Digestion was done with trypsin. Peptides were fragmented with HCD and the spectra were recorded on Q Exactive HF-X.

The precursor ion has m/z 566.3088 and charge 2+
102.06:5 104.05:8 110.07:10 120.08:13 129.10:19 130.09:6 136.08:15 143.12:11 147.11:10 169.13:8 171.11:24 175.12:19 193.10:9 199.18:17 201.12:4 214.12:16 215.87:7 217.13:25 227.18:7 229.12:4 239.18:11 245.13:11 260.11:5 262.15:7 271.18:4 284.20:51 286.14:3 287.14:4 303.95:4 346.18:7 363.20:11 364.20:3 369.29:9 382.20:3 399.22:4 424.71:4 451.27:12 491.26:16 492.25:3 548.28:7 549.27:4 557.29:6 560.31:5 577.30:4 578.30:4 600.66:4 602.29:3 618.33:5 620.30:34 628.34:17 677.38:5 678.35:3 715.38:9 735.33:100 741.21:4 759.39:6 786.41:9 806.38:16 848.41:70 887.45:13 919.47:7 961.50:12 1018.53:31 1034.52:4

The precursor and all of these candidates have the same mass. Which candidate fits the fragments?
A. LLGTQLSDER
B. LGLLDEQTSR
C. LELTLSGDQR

It is B, LGLLDEQTSR. For the b and y ions, the match counts are 6 for A, 12 for B and 2 for C.

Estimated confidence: 0.90
Identified fragments: 102.06 [Imm-E]; 143.12 [a2]; 171.11 [b2]; 175.12 [y1]; 199.18 [int. LL-CO]; 201.12 [int. LD-CO]; 227.18 [int. LL]; 229.12 [int. LD]; 262.15 [y2]; 284.20 [b3]; 346.18 [y3-NH3]; 363.20 [y3]; 424.71 [y7 2+]; 491.26 [y4]; 602.29 [y5-H2O]; 620.30 [y5]; 735.33 [y6]; 848.41 [y7]; 961.50 [y8]; 1018.53 [y9]